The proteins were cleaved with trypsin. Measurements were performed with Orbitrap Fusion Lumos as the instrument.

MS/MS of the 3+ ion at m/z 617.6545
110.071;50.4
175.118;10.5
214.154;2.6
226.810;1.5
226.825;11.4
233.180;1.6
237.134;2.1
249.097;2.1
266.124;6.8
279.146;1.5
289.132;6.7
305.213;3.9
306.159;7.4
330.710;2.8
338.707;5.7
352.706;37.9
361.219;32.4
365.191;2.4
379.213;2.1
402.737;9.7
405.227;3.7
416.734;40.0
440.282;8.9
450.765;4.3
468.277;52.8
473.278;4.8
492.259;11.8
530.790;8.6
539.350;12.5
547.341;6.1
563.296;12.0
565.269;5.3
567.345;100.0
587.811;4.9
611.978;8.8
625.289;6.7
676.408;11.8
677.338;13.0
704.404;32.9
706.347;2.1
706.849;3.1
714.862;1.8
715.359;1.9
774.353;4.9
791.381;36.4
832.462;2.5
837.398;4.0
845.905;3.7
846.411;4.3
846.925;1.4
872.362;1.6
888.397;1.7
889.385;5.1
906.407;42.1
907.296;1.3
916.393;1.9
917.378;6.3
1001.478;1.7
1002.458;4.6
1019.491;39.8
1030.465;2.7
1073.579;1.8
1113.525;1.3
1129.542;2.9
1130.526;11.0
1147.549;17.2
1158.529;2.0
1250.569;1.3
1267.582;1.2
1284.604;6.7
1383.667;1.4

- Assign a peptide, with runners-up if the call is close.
  [+304.2071]-YVHQLDNNASVMR - very strong, 99%

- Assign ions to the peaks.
  110.071 -> H immonium, 175.118 -> y1, 237.134 -> int VH, 266.124 -> int HQ, 289.132 -> y2-NH3, 305.213 -> intact tag, 306.159 -> y2, 352.706 -> b3 2+, 365.191 -> int VHQ, 405.227 -> y3, 416.734 -> b4 2+, 440.282 -> a1, 468.277 -> b1, 473.278 -> b5 2+, 492.259 -> y4, 530.790 -> b6 2+, 539.350 -> a2, 563.296 -> y5, 565.269 -> y10-H2O 2+, 567.345 -> b2, 587.811 -> b7 2+, 611.978 -> parent-NH3 3+, 676.408 -> a3, 677.338 -> y6, 704.404 -> b3, 714.862 -> b10-H2O 2+, 715.359 -> b10-NH3 2+, 774.353 -> y7-NH3, 791.381 -> y7, 832.462 -> b4, 888.397 -> y8-H2O, 889.385 -> y8-NH3, 906.407 -> y8, 1001.478 -> y9-H2O, 1002.458 -> y9-NH3, 1019.491 -> y9, 1129.542 -> y10-H2O, 1130.526 -> y10-NH3, 1147.549 -> y10, 1267.582 -> y11-NH3, 1284.604 -> y11, 1383.667 -> y12

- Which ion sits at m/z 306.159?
  m/z 306.159 corresponds to y2, i.e. the last 2 residues (MR), charge 1+.

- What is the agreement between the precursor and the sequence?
  The expected m/z is 617.6549, making the error -0.7 ppm.

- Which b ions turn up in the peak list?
  b1, b2, b3, b4, b5, b6 and b7.